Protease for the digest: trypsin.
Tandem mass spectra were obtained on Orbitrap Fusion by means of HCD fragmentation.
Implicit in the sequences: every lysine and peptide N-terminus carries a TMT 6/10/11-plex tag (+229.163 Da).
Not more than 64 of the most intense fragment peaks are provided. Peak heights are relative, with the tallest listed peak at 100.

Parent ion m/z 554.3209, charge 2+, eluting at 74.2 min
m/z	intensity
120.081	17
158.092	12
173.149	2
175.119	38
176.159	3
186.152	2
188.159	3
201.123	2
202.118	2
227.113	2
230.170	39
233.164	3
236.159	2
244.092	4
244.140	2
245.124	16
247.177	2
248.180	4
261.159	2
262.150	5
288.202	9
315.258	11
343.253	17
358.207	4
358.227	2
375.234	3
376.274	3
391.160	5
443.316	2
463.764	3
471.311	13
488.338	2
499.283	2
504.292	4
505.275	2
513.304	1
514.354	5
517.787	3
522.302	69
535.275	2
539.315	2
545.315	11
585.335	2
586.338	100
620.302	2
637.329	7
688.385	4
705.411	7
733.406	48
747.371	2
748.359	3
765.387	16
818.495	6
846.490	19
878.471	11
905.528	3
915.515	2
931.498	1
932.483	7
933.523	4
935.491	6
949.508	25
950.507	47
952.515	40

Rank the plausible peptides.
LQDFLSR (prob. 0.99)

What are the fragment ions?
b3+: 586.338
y4+: 522.302
b4+: 733.406
intact tag: 230.170
y1+: 175.119
b5+: 846.490
b1+: 343.253
imm. F: 120.081
y6+: 765.387
y2-NH3+: 245.124
b2+: 471.311
y1-NH3+: 158.092
a1+: 315.258
precursor-H2O++: 545.315
a4+: 705.411
y5+: 637.329
a5+: 818.495
y2+: 262.150
QDF internal: 391.160
b6+: 933.523
y3-NH3+: 358.207
QD internal: 244.092
y4-H2O+: 504.292
y3+: 375.234
a6+: 905.528
y6-NH3+: 748.359
FL-CO internal: 233.164
y4-NH3+: 505.275
y5-NH3+: 620.302
b6-H2O+: 915.515
y6-H2O+: 747.371
LS internal: 201.123
y2-H2O+: 244.140
FL internal: 261.159
a2+: 443.316

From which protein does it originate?
Peroxisomal biogenesis factor 3 (Pex3, Q9VUL8), residues 5 to 11.

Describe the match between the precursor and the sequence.
m/z (calc) = 554.3216; error = -1.3 ppm.

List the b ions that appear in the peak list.
b1, b2, b3, b4, b5 and b6.

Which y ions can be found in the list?
y1, y2, y3, y4, y5 and y6.